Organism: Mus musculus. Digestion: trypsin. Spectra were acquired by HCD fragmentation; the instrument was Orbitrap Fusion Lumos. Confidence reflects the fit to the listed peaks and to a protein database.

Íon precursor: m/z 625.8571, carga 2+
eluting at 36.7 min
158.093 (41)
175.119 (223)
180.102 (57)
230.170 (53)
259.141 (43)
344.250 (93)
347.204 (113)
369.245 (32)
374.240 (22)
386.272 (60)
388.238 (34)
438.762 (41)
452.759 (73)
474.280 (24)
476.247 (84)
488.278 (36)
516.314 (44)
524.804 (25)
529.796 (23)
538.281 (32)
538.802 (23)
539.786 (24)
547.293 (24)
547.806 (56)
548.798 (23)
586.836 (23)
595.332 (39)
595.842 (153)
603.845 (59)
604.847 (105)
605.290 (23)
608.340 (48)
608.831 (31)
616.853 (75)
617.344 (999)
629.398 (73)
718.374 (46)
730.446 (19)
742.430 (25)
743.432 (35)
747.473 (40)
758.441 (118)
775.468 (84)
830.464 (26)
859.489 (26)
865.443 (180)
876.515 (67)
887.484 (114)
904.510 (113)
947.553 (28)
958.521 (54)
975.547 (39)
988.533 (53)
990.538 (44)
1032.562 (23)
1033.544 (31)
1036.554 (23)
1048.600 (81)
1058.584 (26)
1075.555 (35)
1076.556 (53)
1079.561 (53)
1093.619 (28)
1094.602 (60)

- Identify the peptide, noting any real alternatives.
  [+229.1629]-RFLEEATR, probability 0.99

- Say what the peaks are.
  p-NH3++: 617.344
y1: 175.119
y7: 865.443
b4-NH3: 758.441
b5-NH3: 887.484
y3: 347.204
b5: 904.510
y4: 476.247
b4: 775.468
p-H2O++: 616.853
b3-NH3: 629.398
b5++: 452.759
a5: 876.515
b1: 386.272
b6-NH3: 958.521
intact tag: 230.170
y6: 718.374
b2-NH3: 516.314
y2-NH3: 259.141
y1-NH3: 158.093
a4: 747.473
b6: 975.547
b6++: 488.278
b4++: 388.238
a6: 947.553
b7-H2O: 1058.584
y5: 605.290
b7++: 538.802
b7-H2O++: 529.796

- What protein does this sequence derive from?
  Carbamoyl-phosphate synthase [ammonia], mitochondrial (Cps1, Q8C196), residues 1150 to 1157.

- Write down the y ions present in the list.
  y1, y3, y4, y5, y6 and y7.

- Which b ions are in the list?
  b1, b4, b5, b6 and b7.

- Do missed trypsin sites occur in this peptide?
  1 found, after R1.